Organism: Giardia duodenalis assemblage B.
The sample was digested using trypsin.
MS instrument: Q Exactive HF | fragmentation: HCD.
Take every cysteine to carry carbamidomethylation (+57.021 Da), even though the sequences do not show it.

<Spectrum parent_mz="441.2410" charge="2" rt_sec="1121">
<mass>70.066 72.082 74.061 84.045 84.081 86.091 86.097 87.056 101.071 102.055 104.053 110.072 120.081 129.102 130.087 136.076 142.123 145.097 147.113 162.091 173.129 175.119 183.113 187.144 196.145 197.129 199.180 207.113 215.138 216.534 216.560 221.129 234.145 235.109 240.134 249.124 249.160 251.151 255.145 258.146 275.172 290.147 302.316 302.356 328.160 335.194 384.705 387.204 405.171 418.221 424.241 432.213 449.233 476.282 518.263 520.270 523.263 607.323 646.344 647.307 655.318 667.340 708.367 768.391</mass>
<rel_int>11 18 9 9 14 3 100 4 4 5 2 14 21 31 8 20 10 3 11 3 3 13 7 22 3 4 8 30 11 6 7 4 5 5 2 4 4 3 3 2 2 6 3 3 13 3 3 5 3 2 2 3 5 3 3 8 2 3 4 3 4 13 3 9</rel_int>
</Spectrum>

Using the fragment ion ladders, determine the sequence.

The neutral mass is 880.467 Da for the 2+ precursor at m/z 441.2410.

Take water plus a proton (19.018) as the start and read the y series from the C-terminus:
y1 147.113: +128.095 = K
y2 234.145: +87.032 = S
y3 335.194: +101.049 = T
y4 449.233: +114.039 = N
y5 520.270: +71.037 = A
y6 667.340: +147.070 = F
y7 768.391: +101.051 = T
How far from the last y ion to MH+? 113.08 = L/I

Matched to ITFANTSK, 880.465 Da calc. The masses do not tell L from I, so that choice is not read from the ladders.

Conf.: near certain, 99%
Assignments:
147.113,y1 +K
234.145,y2 +S
335.194,y3 +T
449.233,y4 +N
520.270,y5 +A
667.340,y6 +F
768.391,y7 +T
384.705,y7 2+
215.138,b2 +IT
129.102,y1-H2O
130.087,y1-NH3
432.213,y4-NH3
197.129,b2-H2O
187.144,a2
221.129,internal TF-CO
249.124,internal TF
74.061,immonium T
84.081,immonium K-NH3
86.097,immonium L/I
87.056,immonium N
120.081,immonium F